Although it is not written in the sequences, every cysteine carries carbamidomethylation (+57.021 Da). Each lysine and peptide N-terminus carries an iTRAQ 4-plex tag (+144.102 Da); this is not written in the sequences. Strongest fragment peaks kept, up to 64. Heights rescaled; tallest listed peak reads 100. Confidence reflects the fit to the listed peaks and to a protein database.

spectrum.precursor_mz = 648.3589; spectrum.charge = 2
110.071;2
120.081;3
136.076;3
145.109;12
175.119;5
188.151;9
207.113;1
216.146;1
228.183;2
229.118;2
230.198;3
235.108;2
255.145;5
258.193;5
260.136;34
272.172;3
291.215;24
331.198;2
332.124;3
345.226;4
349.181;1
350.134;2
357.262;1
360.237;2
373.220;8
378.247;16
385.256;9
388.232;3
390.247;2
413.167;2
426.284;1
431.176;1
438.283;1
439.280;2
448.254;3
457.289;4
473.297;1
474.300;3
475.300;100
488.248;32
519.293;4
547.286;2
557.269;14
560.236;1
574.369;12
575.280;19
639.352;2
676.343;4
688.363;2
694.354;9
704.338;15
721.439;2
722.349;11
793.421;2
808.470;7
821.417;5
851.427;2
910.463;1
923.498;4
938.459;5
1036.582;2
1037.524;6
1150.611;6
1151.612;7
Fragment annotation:
120.081 imm F
145.109 intact tag
207.113 internal SF-28
229.118 internal ID
235.108 internal SF
260.136 b1
291.215 y1
332.124 internal DSF-18
345.226 a2
350.134 internal DSF
360.237 y2-18
373.220 b2
378.247 y2
457.289 y3-18
475.300 y3
488.248 b3
547.286 a4
557.269 b4-18
574.369 y4
575.280 b4
639.352 prec-18^2+
694.354 a5
704.338 b5-18
721.439 y5
722.349 b5
793.421 a6
808.470 y6
821.417 b6
923.498 y7
1036.582 y8
Interpretation: DIDSFVPSK (99%)
Modifications: only the fixed ones
Share of listed intensity explained: 76%
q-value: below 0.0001
Protein: Dihydrolipoyllysine-residue acetyltransferase component of pyruvate dehydrogenase complex, mitochondrial (Dlat, Q8BMF4)
Species: Mus musculus
Residues the ladder does not order: none

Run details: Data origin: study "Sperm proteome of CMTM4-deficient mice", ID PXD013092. Sample species: Mus musculus. Peptides were generated by digestion with trypsin. Spectrometer: Q Exactive.